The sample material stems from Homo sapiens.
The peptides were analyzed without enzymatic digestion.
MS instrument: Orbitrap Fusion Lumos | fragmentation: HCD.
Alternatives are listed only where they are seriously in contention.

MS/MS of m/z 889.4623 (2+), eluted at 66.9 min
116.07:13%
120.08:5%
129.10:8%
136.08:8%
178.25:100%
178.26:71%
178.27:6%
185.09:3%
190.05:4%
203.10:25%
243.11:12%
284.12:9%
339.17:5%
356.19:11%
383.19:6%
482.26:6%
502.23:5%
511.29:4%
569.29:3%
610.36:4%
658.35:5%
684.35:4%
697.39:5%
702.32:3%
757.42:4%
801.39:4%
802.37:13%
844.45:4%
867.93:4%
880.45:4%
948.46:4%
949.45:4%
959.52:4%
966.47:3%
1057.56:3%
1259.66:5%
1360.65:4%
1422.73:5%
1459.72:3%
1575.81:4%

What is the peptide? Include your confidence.
QNLYSNVFKPADVVSP, 0.99

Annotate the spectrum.
203.10 = y2, 116.07 = y1, 802.37 = b7-NH3, 243.11 = b2, 356.19 = b3, 284.12 = int PAD, 136.08 = Y immonium, 383.19 = int PADV, 482.26 = int PADVV, 120.08 = F immonium, 339.17 = b3-NH3, 502.23 = b4-NH3, 1259.66 = y12, 1422.73 = y13, 949.45 = b8-NH3, 880.45 = precursor-H2O 2+, 948.46 = b8-H2O, 684.35 = y7, 801.39 = b7-H2O, 959.52 = y9, 1360.65 = b12-NH3, 1575.81 = b14, 1459.72 = b13-NH3, 185.09 = y2-H2O, 569.29 = y6-H2O, 702.32 = b6-H2O, 966.47 = b8

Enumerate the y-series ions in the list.
y1, y2, y7, y9, y12 and y13.

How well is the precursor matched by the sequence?
Compared with the calculated m/z (889.4596), the error amounts to +3.0 ppm.